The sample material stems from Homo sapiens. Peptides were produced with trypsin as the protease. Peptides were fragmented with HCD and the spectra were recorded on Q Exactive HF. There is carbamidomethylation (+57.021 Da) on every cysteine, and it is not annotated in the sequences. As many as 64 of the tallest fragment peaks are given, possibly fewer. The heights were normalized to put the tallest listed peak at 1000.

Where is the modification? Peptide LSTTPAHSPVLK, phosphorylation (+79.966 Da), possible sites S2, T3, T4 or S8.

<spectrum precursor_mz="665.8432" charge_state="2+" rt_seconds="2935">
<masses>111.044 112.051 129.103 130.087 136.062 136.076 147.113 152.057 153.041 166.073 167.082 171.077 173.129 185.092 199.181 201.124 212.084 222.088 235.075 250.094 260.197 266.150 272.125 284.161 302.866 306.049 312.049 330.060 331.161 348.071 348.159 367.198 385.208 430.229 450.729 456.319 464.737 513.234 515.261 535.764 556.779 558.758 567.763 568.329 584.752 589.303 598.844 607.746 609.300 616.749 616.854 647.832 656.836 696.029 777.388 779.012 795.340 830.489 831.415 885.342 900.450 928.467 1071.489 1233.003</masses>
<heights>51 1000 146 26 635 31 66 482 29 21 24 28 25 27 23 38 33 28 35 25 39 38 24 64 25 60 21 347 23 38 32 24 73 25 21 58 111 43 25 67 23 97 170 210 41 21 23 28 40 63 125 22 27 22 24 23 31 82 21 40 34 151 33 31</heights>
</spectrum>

y8++ at 464.737, y7 at 831.415 and y8 at 928.467 can be explained by S8 but not by T4. The observation of y8++ at 464.737, y9++ at 515.261 and y8 at 928.467 is consistent with S8 and inconsistent with T3. Supporting ion data: b2 at 201.124, y8++ at 464.737 and y8 at 928.467. Fit: S8, not S2. The peptide is LSTTPAHS[Phospho]PVLK, with the modification on S8.

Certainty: 0.99
Peaks accounted for:
- y1 +K, 147.11
- y2 +L, 260.20
- y4 +PV, 456.32
- y7 +AHS[Phospho], 831.42
- y8 +P, 928.47
- y8++, 464.74
- y9++ +T, 515.26
- y11++ +ST, 609.30
- b2 +LS, 201.12
- b10, 1071.49
- y1-H2O, 129.10
- y1-NH3, 130.09
- y8-H3PO4, 830.49
- y10-H2O++, 556.78
- b3-H2O, 284.16
- b4-H2O, 385.21
- b8-H3PO4, 777.39
- a2, 173.13
- precursor-H3PO4++, 616.85
- precursor-H2O++, 656.84